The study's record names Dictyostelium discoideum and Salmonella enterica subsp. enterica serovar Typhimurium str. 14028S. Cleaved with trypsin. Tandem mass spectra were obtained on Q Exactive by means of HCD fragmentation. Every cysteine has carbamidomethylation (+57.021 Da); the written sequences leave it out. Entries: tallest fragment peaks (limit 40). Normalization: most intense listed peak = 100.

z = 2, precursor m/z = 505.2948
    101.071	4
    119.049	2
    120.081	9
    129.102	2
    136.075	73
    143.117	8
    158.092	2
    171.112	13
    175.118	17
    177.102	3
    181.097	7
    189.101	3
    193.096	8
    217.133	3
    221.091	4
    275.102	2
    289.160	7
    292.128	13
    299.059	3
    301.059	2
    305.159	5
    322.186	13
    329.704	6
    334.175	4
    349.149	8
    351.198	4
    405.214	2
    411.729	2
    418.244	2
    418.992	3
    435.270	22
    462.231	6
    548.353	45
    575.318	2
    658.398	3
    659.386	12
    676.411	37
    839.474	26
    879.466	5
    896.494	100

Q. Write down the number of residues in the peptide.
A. The peptide has 8 residues.

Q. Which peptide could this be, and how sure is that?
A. IGYQLLFR - 0.99

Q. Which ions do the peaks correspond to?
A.
Q immonium	101.071
F immonium	120.081
Y immonium	136.075
a2+	143.117
y1-NH3+	158.092
b2+	171.112
y1+	175.118
internal GY-CO	193.096
internal GY	221.091
internal YQ	292.128
y2-NH3+	305.159
y2+	322.186
b3+	334.175
internal GYQ	349.149
internal YQL	405.214
y6-NH3++	411.729
y3-NH3+	418.244
y3+	435.270
b4+	462.231
y4+	548.353
b5+	575.318
y5-NH3+	659.386
y5+	676.411
y6+	839.474
y7-NH3+	879.466
y7+	896.494

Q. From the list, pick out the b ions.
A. b2, b3, b4 and b5.